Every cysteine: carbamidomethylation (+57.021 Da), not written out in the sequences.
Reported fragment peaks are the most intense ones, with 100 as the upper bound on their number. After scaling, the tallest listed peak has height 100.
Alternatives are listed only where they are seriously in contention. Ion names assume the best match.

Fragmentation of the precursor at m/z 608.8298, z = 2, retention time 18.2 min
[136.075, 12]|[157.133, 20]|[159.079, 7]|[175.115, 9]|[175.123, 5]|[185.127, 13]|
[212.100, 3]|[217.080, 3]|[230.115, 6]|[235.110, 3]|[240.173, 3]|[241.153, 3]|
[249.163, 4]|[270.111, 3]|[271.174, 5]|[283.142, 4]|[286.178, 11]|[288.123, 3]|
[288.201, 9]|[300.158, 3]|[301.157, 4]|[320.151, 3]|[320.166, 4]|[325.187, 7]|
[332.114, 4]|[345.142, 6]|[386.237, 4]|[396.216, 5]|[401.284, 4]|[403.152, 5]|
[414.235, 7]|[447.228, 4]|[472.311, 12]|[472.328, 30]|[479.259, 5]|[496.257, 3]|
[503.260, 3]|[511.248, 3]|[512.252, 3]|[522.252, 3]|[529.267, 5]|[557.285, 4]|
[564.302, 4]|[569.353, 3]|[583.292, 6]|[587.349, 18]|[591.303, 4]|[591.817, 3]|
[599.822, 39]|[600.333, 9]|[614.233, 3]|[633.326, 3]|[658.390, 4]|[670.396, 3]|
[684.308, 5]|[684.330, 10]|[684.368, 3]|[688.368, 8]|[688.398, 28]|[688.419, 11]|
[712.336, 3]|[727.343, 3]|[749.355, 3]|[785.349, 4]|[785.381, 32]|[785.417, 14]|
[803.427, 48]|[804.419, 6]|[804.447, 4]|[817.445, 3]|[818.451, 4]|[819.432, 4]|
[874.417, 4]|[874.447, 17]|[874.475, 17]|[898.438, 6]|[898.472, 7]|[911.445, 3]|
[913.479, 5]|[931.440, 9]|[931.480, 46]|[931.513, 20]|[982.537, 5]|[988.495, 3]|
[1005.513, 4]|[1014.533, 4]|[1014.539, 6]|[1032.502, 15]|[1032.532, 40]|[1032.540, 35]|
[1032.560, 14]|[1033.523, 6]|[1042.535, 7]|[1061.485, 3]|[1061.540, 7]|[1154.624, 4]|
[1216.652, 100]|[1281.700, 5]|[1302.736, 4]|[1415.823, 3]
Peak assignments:
* 175.115 = y1 +R
* 288.201 = y2 +I
* 401.284 = y3 +L
* 472.328 = y4 +A
* 587.349 = y5 +D
* 688.398 = y6 +T
* 803.427 = y7 +D
* 874.475 = y8 +A
* 931.480 = y9 +G
* 1032.532 = y10 +T
* 185.127 = b2 +AL
* 286.178 = b3 +T
* 414.235 = b5 +GA
* 529.267 = b6 +D
* 1042.535 = b11
* 271.174 = y2-NH3
* 569.353 = y5-H2O
* 670.396 = y6-H2O
* 785.417 = y7-H2O
* 913.479 = y9-H2O
* 1014.533 = y10-H2O
* 564.302 = y11-H2O^2
* 325.187 = b4-H2O
* 396.216 = b5-H2O
* 511.248 = b6-H2O
* 727.343 = b8-H2O
* 911.445 = b10-H2O
* 157.133 = a2
* 386.237 = a5
* 1014.539 = a11
* 599.822 = precursor-H2O^2
* 600.333 = precursor-NH3^2
* 1216.652 = precursor
* 159.079 = internal-TG
* 212.100 = internal-TGA-H2O
* 217.080 = internal-DT
* 230.115 = internal-TGA
* 270.111 = internal-ADT-H2O
* 288.123 = internal-ADT
* 300.158 = internal-DAL
* 332.114 = internal-DTD
* 345.142 = internal-TGAD
* 403.152 = internal-ADTD
* 804.419 = y7+i
* 1033.523 = y10+i
Peptide call: ALTGADTDALIR, probability 99%
Backbone bonds with an ion: 10 of 11
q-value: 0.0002
Measured neutral mass: 1215.645 Da

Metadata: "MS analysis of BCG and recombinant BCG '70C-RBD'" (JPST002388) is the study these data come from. The digestion used trypsin. Instrument = TripleTOF 5600.